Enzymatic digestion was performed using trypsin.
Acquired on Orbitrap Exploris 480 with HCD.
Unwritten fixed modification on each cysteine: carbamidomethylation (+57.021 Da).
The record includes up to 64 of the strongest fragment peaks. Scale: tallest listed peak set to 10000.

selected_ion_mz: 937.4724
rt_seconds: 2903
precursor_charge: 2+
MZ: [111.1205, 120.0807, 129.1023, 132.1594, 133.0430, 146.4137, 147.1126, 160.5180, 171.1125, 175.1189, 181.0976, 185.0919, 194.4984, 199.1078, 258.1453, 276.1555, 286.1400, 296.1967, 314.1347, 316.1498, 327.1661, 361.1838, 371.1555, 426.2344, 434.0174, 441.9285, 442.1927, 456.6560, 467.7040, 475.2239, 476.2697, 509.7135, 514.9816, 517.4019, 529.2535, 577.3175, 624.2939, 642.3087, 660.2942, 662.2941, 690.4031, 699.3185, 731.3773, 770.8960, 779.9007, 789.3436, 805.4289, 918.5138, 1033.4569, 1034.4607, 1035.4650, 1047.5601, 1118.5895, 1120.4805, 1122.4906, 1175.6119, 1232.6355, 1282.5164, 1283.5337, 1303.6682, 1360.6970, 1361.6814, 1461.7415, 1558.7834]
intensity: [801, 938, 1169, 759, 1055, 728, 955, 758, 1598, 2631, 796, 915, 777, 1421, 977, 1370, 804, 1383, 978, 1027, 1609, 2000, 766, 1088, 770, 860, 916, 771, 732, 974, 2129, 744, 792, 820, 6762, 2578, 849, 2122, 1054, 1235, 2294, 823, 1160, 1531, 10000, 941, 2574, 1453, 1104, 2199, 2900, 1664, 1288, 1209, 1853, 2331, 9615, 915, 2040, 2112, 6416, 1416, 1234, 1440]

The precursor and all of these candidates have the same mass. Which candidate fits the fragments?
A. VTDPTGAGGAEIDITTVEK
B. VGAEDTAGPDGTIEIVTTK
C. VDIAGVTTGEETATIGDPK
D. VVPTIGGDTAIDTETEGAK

A

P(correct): 99%
Identified fragments:
y1 147.1126
y2 276.1555
y4 476.2697
y5 577.3175
y6 690.4031
y7 805.4289
y8 918.5138
y9 1047.5601
y10 1118.5895
y11 1175.6119
y12 1232.6355
y13 1303.6682
y14 1360.6970
y15 1461.7415
y15++ 731.3773
y16 1558.7834
y16++ 779.9007
b3 316.1498
b7 642.3087
y1-H2O 129.1023
y2-H2O 258.1453
y16-H2O++ 770.8960
b7-H2O 624.2939
int(PT-CO) 171.1125
int(PT-H2O) 181.0976
int(PT) 199.1078
int(TDP) 314.1347
int(PTGA) 327.1661
int(DPTG) 371.1555